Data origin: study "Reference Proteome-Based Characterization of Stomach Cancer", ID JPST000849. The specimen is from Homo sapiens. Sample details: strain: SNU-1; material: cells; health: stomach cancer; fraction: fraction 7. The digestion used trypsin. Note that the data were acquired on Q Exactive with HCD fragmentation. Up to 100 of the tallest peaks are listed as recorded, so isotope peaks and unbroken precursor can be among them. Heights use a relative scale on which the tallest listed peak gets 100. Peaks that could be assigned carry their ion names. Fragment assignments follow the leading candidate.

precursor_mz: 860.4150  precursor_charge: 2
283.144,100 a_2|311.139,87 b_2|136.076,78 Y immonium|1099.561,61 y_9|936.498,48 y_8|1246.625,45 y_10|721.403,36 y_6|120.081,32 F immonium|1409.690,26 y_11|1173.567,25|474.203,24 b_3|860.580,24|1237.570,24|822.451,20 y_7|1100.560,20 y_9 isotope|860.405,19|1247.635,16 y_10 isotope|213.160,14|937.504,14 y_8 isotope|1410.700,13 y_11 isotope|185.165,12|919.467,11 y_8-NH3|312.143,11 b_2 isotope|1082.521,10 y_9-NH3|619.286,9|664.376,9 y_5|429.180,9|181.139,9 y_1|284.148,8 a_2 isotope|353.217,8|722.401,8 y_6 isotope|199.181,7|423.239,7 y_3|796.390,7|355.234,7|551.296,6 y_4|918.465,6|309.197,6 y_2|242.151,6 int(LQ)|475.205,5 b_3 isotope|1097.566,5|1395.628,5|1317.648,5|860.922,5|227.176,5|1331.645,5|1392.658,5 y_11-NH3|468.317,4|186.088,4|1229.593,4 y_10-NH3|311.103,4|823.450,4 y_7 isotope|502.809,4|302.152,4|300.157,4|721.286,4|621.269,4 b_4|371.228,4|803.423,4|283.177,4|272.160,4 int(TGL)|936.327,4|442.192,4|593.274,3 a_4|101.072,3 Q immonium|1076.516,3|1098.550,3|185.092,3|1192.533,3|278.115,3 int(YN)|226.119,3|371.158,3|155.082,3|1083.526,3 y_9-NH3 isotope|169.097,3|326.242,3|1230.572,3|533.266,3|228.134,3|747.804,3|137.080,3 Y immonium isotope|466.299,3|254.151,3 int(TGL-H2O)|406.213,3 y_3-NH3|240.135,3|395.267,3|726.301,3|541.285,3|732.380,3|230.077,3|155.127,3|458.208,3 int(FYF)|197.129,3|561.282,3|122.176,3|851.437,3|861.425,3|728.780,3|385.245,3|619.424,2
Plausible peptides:
1) YFYFYNTGLQNQR[Label:13C(6)]: 99%
Precursor error: +0.4 ppm | Intensity explained: 69% | Source protein: Prolyl endopeptidase (PREP, P48147) | Protein positions: 86-98 | Species: Homo sapiens | Precursor neutral mass: 1718.815 Da | Order not fixed by the main ion series: Y1-F2